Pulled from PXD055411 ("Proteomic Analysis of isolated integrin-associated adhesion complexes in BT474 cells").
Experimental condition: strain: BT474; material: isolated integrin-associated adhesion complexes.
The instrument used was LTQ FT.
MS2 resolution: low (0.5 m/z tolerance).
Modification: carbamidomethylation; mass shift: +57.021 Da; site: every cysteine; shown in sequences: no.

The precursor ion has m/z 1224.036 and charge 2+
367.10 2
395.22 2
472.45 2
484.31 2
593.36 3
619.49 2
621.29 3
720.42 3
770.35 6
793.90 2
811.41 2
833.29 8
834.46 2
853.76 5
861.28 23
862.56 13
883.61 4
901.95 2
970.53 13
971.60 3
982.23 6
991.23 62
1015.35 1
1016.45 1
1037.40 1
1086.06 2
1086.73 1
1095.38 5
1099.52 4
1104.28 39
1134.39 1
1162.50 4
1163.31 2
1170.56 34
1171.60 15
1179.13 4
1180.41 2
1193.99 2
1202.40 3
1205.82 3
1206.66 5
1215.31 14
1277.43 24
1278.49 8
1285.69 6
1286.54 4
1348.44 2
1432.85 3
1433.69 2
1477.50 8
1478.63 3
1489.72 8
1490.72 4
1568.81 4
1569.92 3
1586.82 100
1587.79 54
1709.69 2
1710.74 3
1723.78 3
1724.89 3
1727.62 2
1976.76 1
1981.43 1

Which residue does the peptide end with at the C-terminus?
Arginine (R).

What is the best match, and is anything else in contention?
{"(-17.03)-QEPEPCHPGFDAESYTFTVPR": 0.99}

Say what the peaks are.
y14 at 1586.82; y17²⁺ at 991.23; y14 M+1 at 1587.79; y19²⁺ at 1104.28; y10 at 1170.56; b11 at 1277.43; b7 at 861.28; y10 M+1 at 1171.60; precursor-H2O²⁺ at 1215.31; y8 at 970.53; y15²⁺ at 862.56; a7 at 833.29; b13 at 1477.50; y13 at 1489.72; b11 M+1 at 1278.49; y11 at 1285.69; y7 at 883.61; b10 at 1162.50; y11 M+1 at 1286.54; y13 M+1 at 1490.72; y14-H2O at 1568.81; y9 at 1099.52; b13 M+1 at 1478.63; y12 at 1432.85; y15 at 1723.78; y15 M+1 at 1724.89; y14-H2O M+1 at 1569.92; y6 at 720.42; y8 M+1 at 971.60; b15-NH3 at 1710.74; b15-H2O at 1709.69; y5 at 619.49; b12 at 1348.44; b10 M+1 at 1163.31; y12 M+1 at 1433.69; b15 at 1727.62

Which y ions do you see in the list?
y5, y6, y7, y8, y9, y10, y11, y12, y13, y14, y15, y17 and y19.

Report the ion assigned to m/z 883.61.
At m/z 883.61: y7, corresponding to the last 7 residues (YTFTVPR), charge 1+.

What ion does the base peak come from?
Peak m/z 1586.82 -> y14: the last 14 residues (PGFDAESYTFTVPR), charge 1+.